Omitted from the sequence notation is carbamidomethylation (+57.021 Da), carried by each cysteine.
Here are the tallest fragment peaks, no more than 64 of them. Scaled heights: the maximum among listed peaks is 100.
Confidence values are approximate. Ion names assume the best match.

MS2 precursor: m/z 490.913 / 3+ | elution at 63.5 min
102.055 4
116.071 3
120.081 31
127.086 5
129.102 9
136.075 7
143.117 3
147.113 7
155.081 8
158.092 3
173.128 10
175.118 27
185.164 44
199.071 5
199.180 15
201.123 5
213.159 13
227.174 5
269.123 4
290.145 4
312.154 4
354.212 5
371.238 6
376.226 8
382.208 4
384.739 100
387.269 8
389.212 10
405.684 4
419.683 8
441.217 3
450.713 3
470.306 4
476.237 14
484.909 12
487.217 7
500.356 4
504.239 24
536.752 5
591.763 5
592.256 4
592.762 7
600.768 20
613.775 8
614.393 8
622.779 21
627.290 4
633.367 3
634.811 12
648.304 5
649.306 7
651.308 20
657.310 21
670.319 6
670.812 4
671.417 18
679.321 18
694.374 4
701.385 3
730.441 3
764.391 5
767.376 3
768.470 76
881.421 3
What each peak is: y1 +R = 175.118, y3 +PV = 371.238, y4 +V = 470.306, y5 +Y = 633.367, y10^2 = 622.779, y11^2 +L = 679.321, b2 +IL = 227.174, y1-17 = 158.092, y3-17 = 354.212, y10-18^2 = 613.775, y11-18^2 = 670.319, y11-17^2 = 670.812, a2 = 199.180, p-18^3 = 484.909, imm Y = 136.075
Call: ILSQETQYVPVR with a calcium ion in place of two protons (+37.947 Da) (unlocalised) (fairly confident, 90%)
Protein: 3,4-dihydroxy-2-butanone kinase (AXG93_3415s1380, A0A176WEB1)
Position in protein: 249-260
Protein's organism: Marchantia polymorpha
Precursor neutral mass: 1469.717 Da

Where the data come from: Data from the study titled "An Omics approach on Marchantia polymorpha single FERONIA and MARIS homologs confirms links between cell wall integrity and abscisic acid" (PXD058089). The sample under study is from Marchantia polymorpha. Conditions of this sample: run type: fraction series; material: thallus with rhizoids; pooled conditions: Tak-1, Tak-2, Mpfer-1, Mpmri-1; extract: strong cation exchange fractionation; fraction: SCX fraction 7. The protein sample was treated with trypsin for digestion. Fragmentation by HCD; spectra measured on Q Exactive Plus.